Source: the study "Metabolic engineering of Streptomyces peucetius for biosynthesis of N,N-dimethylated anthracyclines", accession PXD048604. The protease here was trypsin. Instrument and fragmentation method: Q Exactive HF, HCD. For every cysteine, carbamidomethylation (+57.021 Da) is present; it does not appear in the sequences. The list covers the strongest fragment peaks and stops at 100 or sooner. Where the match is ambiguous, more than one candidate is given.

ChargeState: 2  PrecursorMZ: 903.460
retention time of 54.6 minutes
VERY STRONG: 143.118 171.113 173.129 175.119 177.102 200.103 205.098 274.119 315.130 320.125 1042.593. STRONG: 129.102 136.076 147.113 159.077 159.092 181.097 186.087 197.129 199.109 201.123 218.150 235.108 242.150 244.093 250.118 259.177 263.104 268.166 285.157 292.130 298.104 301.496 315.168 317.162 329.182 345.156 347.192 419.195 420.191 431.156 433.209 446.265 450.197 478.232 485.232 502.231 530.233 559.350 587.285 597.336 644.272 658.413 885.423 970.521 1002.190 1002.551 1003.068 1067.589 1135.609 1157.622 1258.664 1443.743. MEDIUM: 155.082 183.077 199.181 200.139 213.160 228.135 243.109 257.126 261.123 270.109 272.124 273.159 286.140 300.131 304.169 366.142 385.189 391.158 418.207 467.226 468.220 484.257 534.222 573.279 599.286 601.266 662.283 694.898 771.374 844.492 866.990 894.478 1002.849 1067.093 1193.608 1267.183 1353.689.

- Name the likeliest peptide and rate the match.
  GFSAGQTDPTWVLVEAK
Estimated probability: 99%

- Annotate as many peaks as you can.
  y9	1042.593
b3-H2O	274.119
a2	177.102
b2	205.098
y5	559.350
b3	292.130
y2-NH3	201.123
y2	218.150
y1-H2O	129.102
y11	1258.664
y3-H2O	329.182
y4	446.265
y3	347.192
y10	1157.622
y6	658.413
y13	1443.743
internal PTWVL	597.336
b4-H2O	345.156
b6-H2O	530.233
y1	147.113
imm(W)	159.092
b5	420.191
internal PTWV	484.257
y7	844.492
y2-H2O	200.139
internal AGQ	257.126
internal PTW	385.189

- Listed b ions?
  b2, b3 and b5.

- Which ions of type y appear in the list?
  y1, y2, y3, y4, y5, y6, y7, y9, y10, y11 and y13.

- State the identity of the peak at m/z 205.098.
  The ion b2 gives the peak at m/z 205.098; it corresponds to the first 2 residues (GF), charge 1+.